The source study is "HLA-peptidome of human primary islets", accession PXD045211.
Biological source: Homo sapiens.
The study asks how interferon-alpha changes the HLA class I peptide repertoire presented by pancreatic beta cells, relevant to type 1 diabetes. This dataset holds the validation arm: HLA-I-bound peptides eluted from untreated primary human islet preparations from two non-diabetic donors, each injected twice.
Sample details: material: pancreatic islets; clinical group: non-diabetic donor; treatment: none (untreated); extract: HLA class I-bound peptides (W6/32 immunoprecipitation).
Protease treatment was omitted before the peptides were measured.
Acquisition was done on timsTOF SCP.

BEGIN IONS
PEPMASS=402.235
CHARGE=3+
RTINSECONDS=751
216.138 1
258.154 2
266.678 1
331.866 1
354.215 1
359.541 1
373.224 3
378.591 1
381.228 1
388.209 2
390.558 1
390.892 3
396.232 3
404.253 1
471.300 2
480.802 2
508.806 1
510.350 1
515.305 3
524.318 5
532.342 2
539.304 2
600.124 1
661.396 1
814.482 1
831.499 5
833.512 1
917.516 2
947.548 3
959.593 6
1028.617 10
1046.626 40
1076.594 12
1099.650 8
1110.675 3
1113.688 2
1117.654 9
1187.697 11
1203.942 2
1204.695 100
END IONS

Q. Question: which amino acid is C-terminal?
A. Lysine (K).

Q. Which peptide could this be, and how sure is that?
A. {"SASKGLEKKEK": "99%"}

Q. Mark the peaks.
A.
266.678 y4^2
373.224 y10^3
396.232 parent-H2O^3
404.253 y3
471.300 y8-H2O^2
661.396 y5
831.499 y7
959.593 y8
1028.617 y9-H2O
1046.626 y9
1099.650 y10-H2O
1117.654 y10
1204.695 parent